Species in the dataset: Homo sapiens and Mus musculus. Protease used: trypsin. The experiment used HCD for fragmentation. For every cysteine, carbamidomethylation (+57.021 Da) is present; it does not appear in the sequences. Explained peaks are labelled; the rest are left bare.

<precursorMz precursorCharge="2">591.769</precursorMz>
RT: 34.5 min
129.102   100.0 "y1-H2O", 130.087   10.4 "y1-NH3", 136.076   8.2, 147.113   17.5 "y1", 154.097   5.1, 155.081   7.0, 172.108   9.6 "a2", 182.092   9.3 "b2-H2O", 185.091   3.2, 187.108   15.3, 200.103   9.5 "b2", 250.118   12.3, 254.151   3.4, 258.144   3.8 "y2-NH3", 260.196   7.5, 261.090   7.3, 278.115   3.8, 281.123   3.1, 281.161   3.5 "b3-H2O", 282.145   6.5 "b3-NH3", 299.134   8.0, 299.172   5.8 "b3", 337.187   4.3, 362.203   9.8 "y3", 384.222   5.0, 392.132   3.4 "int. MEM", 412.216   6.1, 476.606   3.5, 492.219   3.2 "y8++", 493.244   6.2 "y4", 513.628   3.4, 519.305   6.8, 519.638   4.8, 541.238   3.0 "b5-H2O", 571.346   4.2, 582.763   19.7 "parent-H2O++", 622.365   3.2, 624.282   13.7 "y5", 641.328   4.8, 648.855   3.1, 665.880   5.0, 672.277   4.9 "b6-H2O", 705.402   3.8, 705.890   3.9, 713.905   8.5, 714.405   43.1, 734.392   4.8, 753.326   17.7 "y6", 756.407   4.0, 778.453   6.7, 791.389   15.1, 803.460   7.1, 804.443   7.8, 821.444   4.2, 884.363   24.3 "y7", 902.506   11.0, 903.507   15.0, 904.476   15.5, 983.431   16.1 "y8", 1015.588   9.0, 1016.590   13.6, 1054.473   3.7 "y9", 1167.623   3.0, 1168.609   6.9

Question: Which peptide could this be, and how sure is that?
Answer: {"QAVMEMMSQK": 0.99}

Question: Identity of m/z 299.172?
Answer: The peak at m/z 299.172 is b3: the first 3 residues (QAV), charge 1+.

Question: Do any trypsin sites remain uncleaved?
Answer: Missed cleavages: none.